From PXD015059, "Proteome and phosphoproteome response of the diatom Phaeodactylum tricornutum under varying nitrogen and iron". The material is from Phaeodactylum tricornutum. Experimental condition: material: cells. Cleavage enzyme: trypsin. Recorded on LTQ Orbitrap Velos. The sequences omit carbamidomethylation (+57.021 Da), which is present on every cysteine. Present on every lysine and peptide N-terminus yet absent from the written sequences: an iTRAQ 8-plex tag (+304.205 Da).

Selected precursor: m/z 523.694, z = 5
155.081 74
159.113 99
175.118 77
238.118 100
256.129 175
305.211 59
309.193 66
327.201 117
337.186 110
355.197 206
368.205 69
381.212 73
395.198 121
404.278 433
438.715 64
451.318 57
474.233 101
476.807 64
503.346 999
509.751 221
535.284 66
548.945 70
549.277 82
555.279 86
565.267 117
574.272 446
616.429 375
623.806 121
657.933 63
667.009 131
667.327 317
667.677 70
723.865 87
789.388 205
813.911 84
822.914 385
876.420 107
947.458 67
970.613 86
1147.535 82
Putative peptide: VVLPGTVPTLSVEAASPHGWHR - confident
Chemical formula: C112[13C]7H188N33[15N]O32
Cleavages seen: 14 of 21
Protein: transketolase (PHATRDRAFT_29260, B7G5R3)
Species: Phaeodactylum tricornutum
Ion assignments:
155.081 74 int PG
159.113 99 ?
175.118 77 y1
238.118 100 int PGT-H2O
256.129 175 int PGT
305.211 59 whole tag
309.193 66 ?
327.201 117 ?
337.186 110 ?
355.197 206 int PGTV
368.205 69 ?
381.212 73 ?
395.198 121 y6++
404.278 433 b1
438.715 64 y7++
451.318 57 ?
474.233 101 y8++
476.807 64 ?
503.346 999 b2
509.751 221 y9++
535.284 66 ?
548.945 70 y15+++
549.277 82 y15+++ M+1
555.279 86 y4
565.267 117 y10-H2O++
574.272 446 y10++
616.429 375 b3
623.806 121 y11++
657.933 63 ?
667.009 131 y19+++
667.327 317 y12++
667.677 70 ?
723.865 87 y13++
789.388 205 y6
813.911 84 y15-H2O++
822.914 385 y15++
876.420 107 y7
947.458 67 y8
970.613 86 b7
1147.535 82 y10